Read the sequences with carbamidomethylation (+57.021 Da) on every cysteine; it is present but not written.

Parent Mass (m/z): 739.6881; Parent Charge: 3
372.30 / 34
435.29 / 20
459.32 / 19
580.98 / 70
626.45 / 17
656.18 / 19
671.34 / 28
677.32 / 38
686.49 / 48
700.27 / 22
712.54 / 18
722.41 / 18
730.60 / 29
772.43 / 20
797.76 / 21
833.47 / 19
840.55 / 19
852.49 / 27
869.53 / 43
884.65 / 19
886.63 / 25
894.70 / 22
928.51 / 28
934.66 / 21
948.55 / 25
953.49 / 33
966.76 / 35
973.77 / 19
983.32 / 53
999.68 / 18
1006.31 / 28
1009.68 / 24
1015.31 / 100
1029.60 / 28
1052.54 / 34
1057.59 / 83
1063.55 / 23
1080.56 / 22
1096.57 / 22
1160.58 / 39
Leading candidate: TSPPRFLEEPDDM(+15.99)GGLSPQK (0.99)
Calculated mass: 2216.0419 Da
Backbone bonds with an ion: 10 of 19
Residues the ladder does not order: T1-S2, P4-E8, G14-L16, P18-K20
Ion assignments: 1015.31 y18 2+; 1057.59 b9; 580.98 y11 2+; 686.49 y7; 1160.58 y11; 677.32 y18 3+; 966.76 y17 2+; 372.30 y3; 1029.60 a9; 928.51 b8; 948.55 y9; 1063.55 y10; 833.47 y8; 459.32 y4; 626.45 b11-H2O 2+

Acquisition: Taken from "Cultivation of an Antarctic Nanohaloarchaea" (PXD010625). Conditions of this sample: run type: fraction series; organism: Candidatus Nanohaloarchaeum antarcticus with Halorubrum lacusprofundi (enrichment co-culture); material: cells (whole cell protein extract); extract: SDS-PAGE gel slice, in-gel trypsin digest; fraction: gel slice 52-95 kDa. Protease used: trypsin. These spectra were measured on Orbitrap Fusion Lumos. Low-resolution MS/MS; allow 0.5 m/z on fragment masses.